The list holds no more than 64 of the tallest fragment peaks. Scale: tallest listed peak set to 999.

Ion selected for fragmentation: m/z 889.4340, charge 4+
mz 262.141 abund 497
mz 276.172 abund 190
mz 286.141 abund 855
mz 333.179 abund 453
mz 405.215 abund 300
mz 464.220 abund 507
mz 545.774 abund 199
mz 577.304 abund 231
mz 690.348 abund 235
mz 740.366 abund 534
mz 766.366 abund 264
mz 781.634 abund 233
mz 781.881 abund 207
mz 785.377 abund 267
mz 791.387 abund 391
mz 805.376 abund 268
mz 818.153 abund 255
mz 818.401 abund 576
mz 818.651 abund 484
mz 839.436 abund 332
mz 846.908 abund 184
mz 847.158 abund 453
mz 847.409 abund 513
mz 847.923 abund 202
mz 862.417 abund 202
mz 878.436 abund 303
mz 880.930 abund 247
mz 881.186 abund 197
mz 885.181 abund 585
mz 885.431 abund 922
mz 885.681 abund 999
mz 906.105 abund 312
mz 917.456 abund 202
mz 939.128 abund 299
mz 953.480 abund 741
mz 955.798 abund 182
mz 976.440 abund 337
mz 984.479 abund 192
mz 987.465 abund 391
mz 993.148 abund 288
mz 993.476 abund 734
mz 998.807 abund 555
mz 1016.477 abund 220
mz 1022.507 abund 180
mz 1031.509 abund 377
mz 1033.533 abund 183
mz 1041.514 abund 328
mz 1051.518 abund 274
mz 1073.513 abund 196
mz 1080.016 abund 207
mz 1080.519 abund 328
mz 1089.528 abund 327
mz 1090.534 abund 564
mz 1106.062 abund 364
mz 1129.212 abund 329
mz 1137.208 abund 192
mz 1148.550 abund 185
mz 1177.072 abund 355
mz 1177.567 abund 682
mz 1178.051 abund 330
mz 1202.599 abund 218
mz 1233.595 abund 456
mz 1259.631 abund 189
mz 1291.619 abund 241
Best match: GIDFKEDGNILGHK[+57.0215]LEYNYNSHNVYIMADK - possible; alternatively GIDFKEDGNILGH[+57.0215]KLEYNYNSHNVYIMADK - unlikely
Too few site-determining ions to place the modification firmly.
Matched peaks, taking the likeliest candidate: 885.681 prec-NH3 4+ 2nd isotope, 885.431 prec-NH3 4+ isotope, 286.141 b3, 953.480 y8, 993.476 b25 3+, 1177.567 y10, 885.181 prec-NH3 4+, 818.401 y27 4+ isotope, 1090.534 y9, 998.807 y25 3+, 740.366 y6, 847.409 y28 4+ 2nd isotope, 464.220 y4, 262.141 y2, 818.651 y27 4+ 2nd isotope, 1233.595 y20 2+, 333.179 y3, 847.158 y28 4+ isotope, 987.465 y16 2+, 1177.072 y19 2+, 976.440 b9, 839.436 y7, 1080.519 y17 2+ isotope, 1041.514 y26 3+, 1089.528 b10, 906.105 b23 3+, 405.215 internal FKE, 939.128 b24 3+, 805.376 b7, 818.153 y27 4+, 1291.619 y11, 690.348 b6, 577.304 y5, 1202.599 b11, 1080.016 y17 2+, 917.456 y23 3+, 545.774 y9 2+, 1073.513 y9-NH3, 276.172 internal FK, 1259.631 b12, 1148.550 y18 2+, 846.908 y28 4+, 955.798 y24 3+

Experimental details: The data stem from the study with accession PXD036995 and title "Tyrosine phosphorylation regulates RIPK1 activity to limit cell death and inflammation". Organism(s): Homo sapiens. Conditions of this sample: strain: HEK293T; material: cells; genotype: overexpression of Flag-tagged human RIPK1; treatment: anti-Flag pull-down of Flag-RIPK1; extract: anti-Flag immunoprecipitate, in-gel tryptic digest. Cleaved with trypsin. How were the spectra acquired? On Orbitrap Fusion, using HCD.